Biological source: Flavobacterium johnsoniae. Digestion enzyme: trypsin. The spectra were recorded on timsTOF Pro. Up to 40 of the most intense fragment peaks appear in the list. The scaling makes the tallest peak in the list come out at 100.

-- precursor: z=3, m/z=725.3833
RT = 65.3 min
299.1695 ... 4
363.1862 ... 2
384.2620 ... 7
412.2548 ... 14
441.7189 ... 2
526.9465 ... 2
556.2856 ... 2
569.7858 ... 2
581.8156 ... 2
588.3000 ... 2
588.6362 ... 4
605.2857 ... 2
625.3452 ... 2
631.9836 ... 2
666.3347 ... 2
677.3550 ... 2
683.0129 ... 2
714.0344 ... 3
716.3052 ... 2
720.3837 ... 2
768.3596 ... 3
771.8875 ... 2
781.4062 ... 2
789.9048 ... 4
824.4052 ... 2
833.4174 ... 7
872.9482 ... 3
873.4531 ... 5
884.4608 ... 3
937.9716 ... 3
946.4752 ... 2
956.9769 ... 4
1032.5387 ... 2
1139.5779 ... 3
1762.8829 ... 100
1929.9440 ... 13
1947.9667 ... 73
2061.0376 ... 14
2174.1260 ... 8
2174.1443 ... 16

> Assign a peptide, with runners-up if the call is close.
LLGQPSPETLKELYQNSEK
Match confidence: high
Not ruled out: n/a

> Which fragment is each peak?
- 1762.8829: y15
- 1947.9667: y17
- 2061.0376: y18
- 412.2548: b4
- 1929.9440: y17-H2O
- 2174.1260: prec
- 384.2620: a4
- 833.4174: y14++
- 873.4531: y15-H2O++ M+1
- 789.9048: y13++
- 299.1695: LGQ internal
- 768.3596: y6
- 872.9482: y15-H2O++
- 569.7858: y9++
- 605.2857: y5
- 824.4052: y14-H2O++
- 363.1862: y3

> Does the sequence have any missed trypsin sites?
After K11; 1 in total.

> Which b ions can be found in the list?
b4.